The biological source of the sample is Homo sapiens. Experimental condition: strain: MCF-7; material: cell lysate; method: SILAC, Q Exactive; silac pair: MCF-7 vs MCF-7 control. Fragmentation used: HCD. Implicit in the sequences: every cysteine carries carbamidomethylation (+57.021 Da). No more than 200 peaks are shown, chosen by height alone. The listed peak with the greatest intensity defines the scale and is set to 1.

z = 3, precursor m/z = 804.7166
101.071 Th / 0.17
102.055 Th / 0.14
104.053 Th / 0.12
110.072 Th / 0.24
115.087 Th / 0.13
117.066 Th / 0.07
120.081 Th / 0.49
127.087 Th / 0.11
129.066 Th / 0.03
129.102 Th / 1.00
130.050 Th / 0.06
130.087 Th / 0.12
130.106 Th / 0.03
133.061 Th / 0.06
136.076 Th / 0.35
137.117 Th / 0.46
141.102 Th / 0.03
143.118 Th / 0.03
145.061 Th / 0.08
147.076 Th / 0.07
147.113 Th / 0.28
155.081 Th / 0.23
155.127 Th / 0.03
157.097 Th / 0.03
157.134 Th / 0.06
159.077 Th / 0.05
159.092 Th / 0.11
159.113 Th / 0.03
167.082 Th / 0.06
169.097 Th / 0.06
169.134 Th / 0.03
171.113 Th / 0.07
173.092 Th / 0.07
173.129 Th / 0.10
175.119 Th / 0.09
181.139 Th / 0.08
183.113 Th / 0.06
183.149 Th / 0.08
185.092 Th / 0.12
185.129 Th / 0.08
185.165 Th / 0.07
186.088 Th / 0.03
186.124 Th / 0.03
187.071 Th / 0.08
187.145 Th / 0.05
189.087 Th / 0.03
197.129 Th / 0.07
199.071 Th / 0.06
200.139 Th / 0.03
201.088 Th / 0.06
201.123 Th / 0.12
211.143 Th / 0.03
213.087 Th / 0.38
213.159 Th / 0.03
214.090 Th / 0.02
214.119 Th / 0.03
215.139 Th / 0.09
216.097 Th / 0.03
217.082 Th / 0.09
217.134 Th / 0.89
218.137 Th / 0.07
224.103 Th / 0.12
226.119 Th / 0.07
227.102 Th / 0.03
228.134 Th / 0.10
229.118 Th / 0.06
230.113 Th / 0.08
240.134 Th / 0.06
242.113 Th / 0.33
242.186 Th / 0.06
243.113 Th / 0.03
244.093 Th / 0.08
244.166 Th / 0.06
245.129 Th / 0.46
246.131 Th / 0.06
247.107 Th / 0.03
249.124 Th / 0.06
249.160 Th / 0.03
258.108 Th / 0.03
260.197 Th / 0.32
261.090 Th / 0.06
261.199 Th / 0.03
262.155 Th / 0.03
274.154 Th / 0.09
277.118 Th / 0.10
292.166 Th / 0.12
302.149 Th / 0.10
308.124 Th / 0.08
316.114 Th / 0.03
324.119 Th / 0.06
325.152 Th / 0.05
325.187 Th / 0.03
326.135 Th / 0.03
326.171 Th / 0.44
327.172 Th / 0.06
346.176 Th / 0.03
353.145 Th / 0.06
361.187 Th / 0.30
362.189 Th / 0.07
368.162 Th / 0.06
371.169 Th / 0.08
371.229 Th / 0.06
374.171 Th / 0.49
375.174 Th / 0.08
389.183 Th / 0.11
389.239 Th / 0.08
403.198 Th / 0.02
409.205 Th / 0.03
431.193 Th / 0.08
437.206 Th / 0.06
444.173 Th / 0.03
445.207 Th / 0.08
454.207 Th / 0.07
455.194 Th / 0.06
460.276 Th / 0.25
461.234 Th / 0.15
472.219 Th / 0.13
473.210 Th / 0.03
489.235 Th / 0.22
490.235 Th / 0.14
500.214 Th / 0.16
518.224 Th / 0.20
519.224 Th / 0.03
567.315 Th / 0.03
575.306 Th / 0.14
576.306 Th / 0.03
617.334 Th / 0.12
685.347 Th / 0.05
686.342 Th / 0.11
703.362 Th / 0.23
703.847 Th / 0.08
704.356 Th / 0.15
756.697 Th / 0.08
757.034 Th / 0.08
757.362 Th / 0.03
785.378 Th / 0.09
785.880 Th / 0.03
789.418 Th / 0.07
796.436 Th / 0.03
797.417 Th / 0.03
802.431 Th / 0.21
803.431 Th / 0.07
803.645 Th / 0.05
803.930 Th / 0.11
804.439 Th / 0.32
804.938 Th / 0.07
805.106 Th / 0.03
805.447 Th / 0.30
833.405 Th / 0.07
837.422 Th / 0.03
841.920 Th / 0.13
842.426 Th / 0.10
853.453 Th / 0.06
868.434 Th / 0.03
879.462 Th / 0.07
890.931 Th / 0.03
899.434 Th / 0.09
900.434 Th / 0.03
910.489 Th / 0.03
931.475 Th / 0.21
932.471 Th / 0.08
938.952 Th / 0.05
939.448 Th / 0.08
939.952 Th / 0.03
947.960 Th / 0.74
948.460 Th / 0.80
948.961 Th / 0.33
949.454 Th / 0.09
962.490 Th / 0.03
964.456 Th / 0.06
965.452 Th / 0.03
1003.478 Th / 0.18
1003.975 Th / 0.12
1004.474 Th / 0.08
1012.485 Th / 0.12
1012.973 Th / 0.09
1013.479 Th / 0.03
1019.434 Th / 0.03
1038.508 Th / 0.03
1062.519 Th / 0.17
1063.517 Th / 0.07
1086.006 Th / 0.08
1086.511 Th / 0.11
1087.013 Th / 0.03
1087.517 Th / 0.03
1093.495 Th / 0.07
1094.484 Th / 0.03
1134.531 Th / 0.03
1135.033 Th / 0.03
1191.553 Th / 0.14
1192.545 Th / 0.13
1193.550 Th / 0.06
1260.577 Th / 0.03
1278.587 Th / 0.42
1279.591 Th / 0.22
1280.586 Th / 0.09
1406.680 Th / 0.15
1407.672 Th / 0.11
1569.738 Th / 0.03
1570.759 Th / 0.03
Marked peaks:
y1 147.113
y2 260.197
y3 389.239
y4 460.276
y5 575.306
y6 703.362
y7 802.431
y8 931.475
y9 1062.519
y10 1191.553
y11 1278.587
y12 1406.680
y12^2 703.847
y13 1569.738
y13^2 785.378
y14^2 841.920
y15^2 899.434
y16^2 947.960
y17^2 1012.485
y18^2 1086.006
y19^3 756.697
b2 145.061
b3 242.113
b4 389.183
b5 518.224
y1-H2O 129.102
y1-NH3 130.087
y2-H2O 242.186
y3-H2O 371.229
y6-H2O 685.347
y6-NH3 686.342
y11-H2O 1260.577
y14-NH3^2 833.405
y16-H2O^2 938.952
y16-NH3^2 939.448
y17-H2O^2 1003.478
b3-H2O 224.103
b4-H2O 371.169
b5-H2O 500.214
a2 117.066
a3 214.119
a4 361.187
GP-CO internal 127.087
GP internal 155.081
DA-CO internal 159.077
AE-CO internal 173.092
PD-CO internal 185.092
DA internal 187.071
SE-CO internal 189.087
SE-H2O internal 199.071
VQ-CO internal 200.139
AE internal 201.088
DL-CO internal 201.123
PD internal 213.087
QD-CO internal 216.097
SE internal 217.082
PF-CO internal 217.134
EP internal 227.102
VQ internal 228.134
DL internal 229.118
QD internal 244.093
PF internal 245.129
FE-CO internal 249.124
EM internal 261.090
FE internal 277.118
YK internal 292.166
GPF internal 302.149
DAE internal 316.114
PDL internal 326.171
PFE internal 374.171
GPFE internal 431.193
QDAE internal 444.173
PDLY internal 489.235
PDLYK internal 617.334
immonium Q 101.071
immonium E 102.055
immonium M 104.053
immonium F 120.081
immonium Y 136.076
y1-H2O iso1 130.106
PD internal iso1 214.090
PF-CO internal iso1 218.137
PF internal iso1 246.131
y2 iso1 261.199
PDL internal iso1 327.172
a4 iso1 362.189
PFE internal iso1 375.174
PDLY internal iso1 490.235
b5 iso1 519.224
y5 iso1 576.306
y19^3 iso1 757.034
y13^2 iso1 785.880
y7 iso1 803.431
y14^2 iso1 842.426
y8 iso1 932.471
y16-NH3^2 iso1 939.952
y16^2 iso1 948.460
y16^2 iso2 948.961
y16^2 iso3 949.454
y17-H2O^2 iso1 1003.975
y17-H2O^2 iso2 1004.474
y9 iso1 1063.517
y18^2 iso1 1086.511
y18^2 iso2 1087.013
y18^2 iso3 1087.517
y11 iso1 1279.591
y11 iso2 1280.586
y12 iso1 1407.672
Interpretation: SGPFEPDLYKSEMEVQDAELK
ID confidence: high
Modified residues: none
Calculated monoisotopic mass: 2411.1203 Da
Explained intensity: 73%
Bonds covered: 19 of 20
Precursor neutral mass: 2411.128 Da
Order not fixed by the main ion series: S1-G2